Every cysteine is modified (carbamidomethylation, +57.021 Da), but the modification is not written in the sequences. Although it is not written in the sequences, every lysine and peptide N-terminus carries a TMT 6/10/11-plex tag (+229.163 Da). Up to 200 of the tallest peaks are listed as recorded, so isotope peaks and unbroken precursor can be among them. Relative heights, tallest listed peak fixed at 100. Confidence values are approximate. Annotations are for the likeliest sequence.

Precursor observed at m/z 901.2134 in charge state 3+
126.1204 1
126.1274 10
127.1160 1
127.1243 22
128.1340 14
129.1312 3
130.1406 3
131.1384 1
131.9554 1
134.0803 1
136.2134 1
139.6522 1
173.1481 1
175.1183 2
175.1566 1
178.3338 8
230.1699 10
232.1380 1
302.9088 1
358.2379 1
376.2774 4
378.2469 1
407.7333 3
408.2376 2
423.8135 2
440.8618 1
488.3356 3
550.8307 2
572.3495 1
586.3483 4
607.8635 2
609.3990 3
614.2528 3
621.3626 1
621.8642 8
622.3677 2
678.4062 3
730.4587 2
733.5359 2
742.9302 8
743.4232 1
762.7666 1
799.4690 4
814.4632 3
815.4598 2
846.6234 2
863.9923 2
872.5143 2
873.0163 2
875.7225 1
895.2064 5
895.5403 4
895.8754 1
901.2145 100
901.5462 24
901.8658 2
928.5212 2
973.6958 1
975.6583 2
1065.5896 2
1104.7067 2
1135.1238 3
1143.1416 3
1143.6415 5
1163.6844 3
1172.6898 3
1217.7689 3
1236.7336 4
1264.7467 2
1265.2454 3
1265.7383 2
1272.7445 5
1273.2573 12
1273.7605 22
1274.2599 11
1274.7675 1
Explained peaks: 126.1204 (reporter) | 126.1274 (reporter) | 127.1243 (reporter) | 128.1340 (reporter) | 129.1312 (reporter) | 130.1406 (reporter) | 131.1384 (reporter) | 230.1699 (cleaved tag) | 376.2774 (y1) | 423.8135 (y3++) | 488.3356 (y4++) | 550.8307 (b5++) | 586.3483 (b6++) | 609.3990 (y6++) | 621.8642 (b7++) | 622.3677 (b7++ isotope) | 678.4062 (b8++) | 730.4587 (y8++) | 733.5359 (y2) | 742.9302 (b9++) | 743.4232 (int(KQQE)) | 799.4690 (b10++) | 846.6234 (y3) | 863.9923 (b11++) | 895.2064 (parent-H2O+++) | 895.5403 (parent-H2O+++ isotope) | 895.8754 (parent-H2O+++ 2nd isotope) | 901.2145 (parent+++) | 901.5462 (parent+++ isotope) | 928.5212 (b12++) | 975.6583 (y4) | 1104.7067 (y5) | 1163.6844 (b14++)
Candidate: QKQQEAALELEELKK, probability 0.99
PTMs: only the fixed ones
Organism: Homo sapiens
Stretches of unproven order: Q1-E5

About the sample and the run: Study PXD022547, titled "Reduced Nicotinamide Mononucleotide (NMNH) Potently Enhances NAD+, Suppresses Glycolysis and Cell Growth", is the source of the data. Sample organism: Homo sapiens. Conditions of this sample: material: cultured cells. Peptides were produced with trypsin as the protease. Acquisition: HCD on Orbitrap Fusion Lumos.